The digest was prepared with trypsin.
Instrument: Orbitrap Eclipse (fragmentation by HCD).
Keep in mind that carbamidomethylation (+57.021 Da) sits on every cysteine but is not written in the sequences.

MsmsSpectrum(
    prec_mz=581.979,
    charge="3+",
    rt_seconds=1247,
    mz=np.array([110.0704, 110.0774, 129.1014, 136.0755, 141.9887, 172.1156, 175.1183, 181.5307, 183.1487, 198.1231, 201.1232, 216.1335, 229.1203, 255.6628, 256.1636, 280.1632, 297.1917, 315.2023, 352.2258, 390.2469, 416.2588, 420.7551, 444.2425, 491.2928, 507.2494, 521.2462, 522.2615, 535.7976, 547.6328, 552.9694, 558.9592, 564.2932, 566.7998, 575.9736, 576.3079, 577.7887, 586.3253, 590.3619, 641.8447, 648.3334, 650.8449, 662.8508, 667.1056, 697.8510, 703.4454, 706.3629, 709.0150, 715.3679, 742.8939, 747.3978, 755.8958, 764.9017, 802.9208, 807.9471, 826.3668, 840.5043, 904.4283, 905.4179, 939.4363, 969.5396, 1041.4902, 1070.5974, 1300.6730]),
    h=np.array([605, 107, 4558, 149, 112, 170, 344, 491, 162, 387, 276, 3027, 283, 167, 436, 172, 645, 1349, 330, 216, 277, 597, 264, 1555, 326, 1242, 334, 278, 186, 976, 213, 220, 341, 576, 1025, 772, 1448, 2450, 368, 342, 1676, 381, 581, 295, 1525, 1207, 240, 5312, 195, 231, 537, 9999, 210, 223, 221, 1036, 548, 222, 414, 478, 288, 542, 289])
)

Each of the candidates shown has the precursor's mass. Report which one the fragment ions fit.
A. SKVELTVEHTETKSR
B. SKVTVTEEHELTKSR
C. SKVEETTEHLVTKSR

C.

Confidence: almost certain
Assigned peaks: 175.1183 [y1], 390.2469 [y3], 491.2928 [y4], 590.3619 [y5], 703.4454 [y6], 352.2258 [y6(2+)], 840.5043 [y7], 420.7551 [y7(2+)], 969.5396 [y8], 1070.5974 [y9], 535.7976 [y9(2+)], 586.3253 [y10(2+)], 1300.6730 [y11], 650.8449 [y11(2+)], 715.3679 [y12(2+)], 764.9017 [y13(2+)], 552.9694 [y14(3+)], 216.1335 [b2], 315.2023 [b3], 444.2425 [b4], 904.4283 [b8], 1041.4902 [b9], 521.2462 [b9(2+)], 577.7887 [b10(2+)], 641.8447 [y11-H2O(2+)], 706.3629 [y12-H2O(2+)], 755.8958 [y13-H2O(2+)], 198.1231 [b2-H2O], 297.1917 [b3-H2O], 575.9736 [parent-H2O(3+)], 576.3079 [parent-NH3(3+)], 201.1232 [int VT], 229.1203 [int VE], 110.0704 [Imm-H]